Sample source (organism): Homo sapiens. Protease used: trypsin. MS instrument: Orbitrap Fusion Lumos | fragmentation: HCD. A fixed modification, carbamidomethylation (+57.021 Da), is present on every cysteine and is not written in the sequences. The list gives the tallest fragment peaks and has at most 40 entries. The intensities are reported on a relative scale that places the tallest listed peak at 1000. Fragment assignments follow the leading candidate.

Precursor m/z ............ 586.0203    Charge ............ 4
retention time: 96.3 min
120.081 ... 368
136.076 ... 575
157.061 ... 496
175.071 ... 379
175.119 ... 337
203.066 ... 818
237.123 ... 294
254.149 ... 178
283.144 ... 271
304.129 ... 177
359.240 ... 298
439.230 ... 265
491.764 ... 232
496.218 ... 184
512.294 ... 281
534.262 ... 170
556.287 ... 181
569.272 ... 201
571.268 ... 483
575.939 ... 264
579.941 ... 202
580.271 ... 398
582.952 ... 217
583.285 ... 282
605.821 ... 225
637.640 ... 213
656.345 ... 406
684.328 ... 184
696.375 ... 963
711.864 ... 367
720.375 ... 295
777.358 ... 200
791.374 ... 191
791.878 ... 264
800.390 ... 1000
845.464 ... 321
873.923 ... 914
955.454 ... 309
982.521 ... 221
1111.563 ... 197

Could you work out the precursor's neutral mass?
The neutral mass is 2340.052 Da, from (m/z − 1.00728) × 4.

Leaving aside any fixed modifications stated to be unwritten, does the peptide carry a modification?
None.

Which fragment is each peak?
y1+	175.119
y4+	512.294
y7+	845.464
y8+	982.521
y8++	491.764
y9+	1111.563
y9++	556.287
y10++	605.821
y11++	656.345
y12++	720.375
y13++	800.390
y14++	873.923
y14+++	582.952
y15++	955.454
b2+	203.066
y12-NH3++	711.864
y13-NH3++	791.878
a2+	175.071
Imm-F	120.081
Imm-Y	136.076
y14+++ iso1	583.285

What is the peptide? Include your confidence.
SDAGTYFCQTVEHSFVHTVR - confident, 99%

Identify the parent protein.
Semaphorin-3E (SEMA3E, O15041), residues 647 to 666.

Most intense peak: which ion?
m/z: 800.390 | Ion: y13++ | Description: the last 13 residues (CQTVEHSFVHTVR), charge 2+

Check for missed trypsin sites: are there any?
None present.